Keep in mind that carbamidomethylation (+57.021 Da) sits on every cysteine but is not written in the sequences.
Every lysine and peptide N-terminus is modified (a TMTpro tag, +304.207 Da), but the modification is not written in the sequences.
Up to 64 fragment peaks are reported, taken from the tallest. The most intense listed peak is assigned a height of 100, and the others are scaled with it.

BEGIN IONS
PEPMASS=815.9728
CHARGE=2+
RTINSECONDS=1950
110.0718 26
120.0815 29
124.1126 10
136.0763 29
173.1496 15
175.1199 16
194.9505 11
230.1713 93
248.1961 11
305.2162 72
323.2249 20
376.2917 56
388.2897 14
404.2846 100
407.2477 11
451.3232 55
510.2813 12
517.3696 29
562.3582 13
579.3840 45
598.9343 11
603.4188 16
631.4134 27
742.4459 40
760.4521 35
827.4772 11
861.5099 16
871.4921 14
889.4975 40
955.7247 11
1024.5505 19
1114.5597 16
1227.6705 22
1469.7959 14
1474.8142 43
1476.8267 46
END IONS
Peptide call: VLNEEYQK
ID confidence: very strong
Formula: C61[13C]14H121N13[15N]4O22; Calculated monoisotopic mass: 1629.9223 Da; Error: +5.3 ppm; Intensity explained: 60%; Backbone bonds with an ion: 7 of 7; Protein match: Na(+)/citrate cotransporter (Slc13a5, Q67BT3); Observed mass: 1629.931 Da; Order taken from the database: none
Labelled peaks: 451.3232 (y(1)); 579.3840 (y(2)); 742.4459 (y(3)); 871.4921 (y(4)); 1114.5597 (y(6)); 1227.6705 (y(7)); 404.2846 (b(1)); 517.3696 (b(2)); 631.4134 (b(3)); 760.4521 (b(4)); 889.4975 (b(5)); 562.3582 (y(2)-NH3); 376.2917 (a(1)); 603.4188 (a(3)); 861.5099 (a(5)); 136.0763 (immonium Y); 305.2162 (whole tag)

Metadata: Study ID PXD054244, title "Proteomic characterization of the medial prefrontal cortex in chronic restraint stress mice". The sample derives from Mus musculus. Sample details: material: medial prefrontal cortex. The protein sample was treated with trypsin for digestion. Spectrometer: Orbitrap Fusion Lumos.